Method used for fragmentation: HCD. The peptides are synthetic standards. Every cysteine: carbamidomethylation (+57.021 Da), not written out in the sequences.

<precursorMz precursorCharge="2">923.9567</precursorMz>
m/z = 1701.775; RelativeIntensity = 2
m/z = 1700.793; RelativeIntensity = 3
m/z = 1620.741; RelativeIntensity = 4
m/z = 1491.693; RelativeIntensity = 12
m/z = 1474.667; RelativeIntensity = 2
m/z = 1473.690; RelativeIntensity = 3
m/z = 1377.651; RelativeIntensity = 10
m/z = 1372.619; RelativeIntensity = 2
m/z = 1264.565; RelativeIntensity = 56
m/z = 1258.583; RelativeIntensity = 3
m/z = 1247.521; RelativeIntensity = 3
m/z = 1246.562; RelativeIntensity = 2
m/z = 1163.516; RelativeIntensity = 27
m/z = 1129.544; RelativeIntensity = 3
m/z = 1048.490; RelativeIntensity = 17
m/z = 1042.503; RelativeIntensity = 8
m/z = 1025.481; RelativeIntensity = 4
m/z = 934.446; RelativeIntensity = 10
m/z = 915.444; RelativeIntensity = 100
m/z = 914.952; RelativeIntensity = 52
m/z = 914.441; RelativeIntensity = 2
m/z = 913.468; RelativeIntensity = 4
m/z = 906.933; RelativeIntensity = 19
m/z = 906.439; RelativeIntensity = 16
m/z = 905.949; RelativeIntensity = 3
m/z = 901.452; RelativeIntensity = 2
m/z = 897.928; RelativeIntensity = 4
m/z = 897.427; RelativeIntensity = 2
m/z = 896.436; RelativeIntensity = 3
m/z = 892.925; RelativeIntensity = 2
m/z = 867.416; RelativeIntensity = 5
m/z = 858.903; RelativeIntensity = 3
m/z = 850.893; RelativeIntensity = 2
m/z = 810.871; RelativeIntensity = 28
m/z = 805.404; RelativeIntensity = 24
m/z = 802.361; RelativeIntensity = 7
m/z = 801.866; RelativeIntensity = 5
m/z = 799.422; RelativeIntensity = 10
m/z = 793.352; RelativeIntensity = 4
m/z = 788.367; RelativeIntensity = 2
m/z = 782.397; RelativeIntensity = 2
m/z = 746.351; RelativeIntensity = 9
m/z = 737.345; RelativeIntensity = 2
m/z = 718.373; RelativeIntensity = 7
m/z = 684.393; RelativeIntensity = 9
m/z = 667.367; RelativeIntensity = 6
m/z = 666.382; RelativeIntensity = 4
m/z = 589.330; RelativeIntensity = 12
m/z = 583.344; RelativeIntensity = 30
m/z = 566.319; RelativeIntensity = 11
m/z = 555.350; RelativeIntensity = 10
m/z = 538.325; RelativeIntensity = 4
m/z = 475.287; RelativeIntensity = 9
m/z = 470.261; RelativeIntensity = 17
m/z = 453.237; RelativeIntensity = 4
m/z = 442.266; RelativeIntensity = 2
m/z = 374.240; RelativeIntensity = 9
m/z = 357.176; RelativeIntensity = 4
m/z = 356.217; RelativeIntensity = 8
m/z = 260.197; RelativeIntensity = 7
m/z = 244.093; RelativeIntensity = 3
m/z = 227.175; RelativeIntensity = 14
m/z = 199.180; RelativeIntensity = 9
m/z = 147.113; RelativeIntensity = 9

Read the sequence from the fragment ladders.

Precursor: m/z 923.9567; charge: 2+; neutral mass: 1845.899 Da.

y series from the C-terminal end, starting value H2O + H+ (19.018):
y1 147.113: +128.095 = K
y2 260.197: +113.084 = L/I
y3 374.240: +114.043 = N
y4 475.287: +101.047 = T
y5 589.330: +114.043 = N
y6 718.373: +129.043 = E
y7 805.404: +87.031 = S
y8 934.446: +129.042 = E
y9 1048.490: +114.044 = N
y10 1163.516: +115.026 = D
y11 1264.565: +101.049 = T
y12 1377.651: +113.086 = L/I
y13 1491.693: +114.042 = N
y14 1620.741: +129.048 = E
The gap from the last y ion to the whole peptide (MH+) is 226.17, which corresponds to maybe L/I + L/I

The b series is read from the N-terminus and starts from a proton (1.007):
b2 227.175: +226.168 = maybe L/I + L/I
b3 356.217: +129.042 = E
b4 470.261: +114.044 = N
b5 583.344: +113.083 = L/I
b6 684.393: +101.049 = T
b7 799.422: +115.029 = D
b8 913.468: +114.046 = N
b9 1042.503: +129.035 = E
b10 1129.544: +87.041 = S
b11 1258.583: +129.039 = E
b12 1372.619: +114.036 = N
b ion 1700.793: +328.174 = a stretch that the mass alone does not identify
The last b ion falls 128.10 short of MH+ minus water, which corresponds to K

Putting the steps together: {226.168}ENLTDNESENTNLK. This is not a full sequence. Each L may be isoleucine.

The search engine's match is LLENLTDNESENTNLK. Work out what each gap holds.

LL weighs 226.168, for the gap of 226.168.
Total: 1845.896 Da calculated, 1845.899 Da from the precursor.

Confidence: 0.99
Matched peaks: 147.113 y1, 199.180 a2, 227.175 b2, 244.093 internal EN, 260.197 y2, 356.217 b3, 357.176 internal LEN, 374.240 y3, 442.266 a4, 453.237 b4-NH3, 470.261 b4, 475.287 y4, 555.350 a5, 566.319 b5-NH3, 583.344 b5, 589.330 y5, 666.382 b6-H2O, 667.367 b6-NH3, 684.393 b6, 718.373 y6, 737.345 y13-H2O²⁺, 746.351 y13²⁺, 782.397 b7-NH3, 799.422 b7, 801.866 y14-H2O²⁺, 802.361 y14-NH3²⁺, 805.404 y7, 810.871 y14²⁺, 858.903 y15-NH3²⁺, 867.416 y15²⁺, 896.436 b8-NH3, 913.468 b8, 914.952 precursor-H2O²⁺, 915.444 precursor-NH3²⁺, 934.446 y8, 1025.481 b9-NH3, 1042.503 b9, 1048.490 y9, 1129.544 b10, 1163.516 y10, 1246.562 y11-H2O, 1258.583 b11, 1264.565 y11, 1372.619 b12, 1377.651 y12, 1474.667 y13-NH3, 1491.693 y13, 1620.741 y14, 1700.793 b15